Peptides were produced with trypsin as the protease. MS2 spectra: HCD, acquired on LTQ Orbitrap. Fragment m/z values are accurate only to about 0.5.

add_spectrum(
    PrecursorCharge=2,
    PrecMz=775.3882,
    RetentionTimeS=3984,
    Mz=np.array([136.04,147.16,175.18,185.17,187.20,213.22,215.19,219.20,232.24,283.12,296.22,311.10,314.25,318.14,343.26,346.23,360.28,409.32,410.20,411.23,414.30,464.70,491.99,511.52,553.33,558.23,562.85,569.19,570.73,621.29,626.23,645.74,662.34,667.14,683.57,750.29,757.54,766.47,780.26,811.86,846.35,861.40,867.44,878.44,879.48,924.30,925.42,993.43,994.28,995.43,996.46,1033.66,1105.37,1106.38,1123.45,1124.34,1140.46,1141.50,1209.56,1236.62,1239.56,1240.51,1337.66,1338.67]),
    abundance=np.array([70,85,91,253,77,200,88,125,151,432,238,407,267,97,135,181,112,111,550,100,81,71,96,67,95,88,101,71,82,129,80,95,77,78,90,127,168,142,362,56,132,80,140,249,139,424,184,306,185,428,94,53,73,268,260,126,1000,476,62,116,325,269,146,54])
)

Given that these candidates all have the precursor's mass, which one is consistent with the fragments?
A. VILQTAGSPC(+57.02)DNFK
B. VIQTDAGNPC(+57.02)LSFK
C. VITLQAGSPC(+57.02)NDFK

Chosen: C (VITLQAGSPC(+57.02)NDFK). Totals of matched b and y ions: 9 for A, 5 for B and 14 for C.

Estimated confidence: 0.99
Identified fragments:
147.16	y1
185.17	a2
213.22	b2
296.22	b3-18
314.25	b3
409.32	y3 or b4-18
626.23	b6
683.57	b7 or y5
766.47	p-18^2+
780.26	y6
867.44	y7 or b9
924.30	y8
925.42	y8 13C
995.43	y9
996.46	y9 13C
1105.37	y10-18
1106.38	y10-17
1123.45	y10
1124.34	y10 13C
1236.62	y11
1239.56	b12-17
1240.51	b12-17 13C
1337.66	y12
1338.67	y12 13C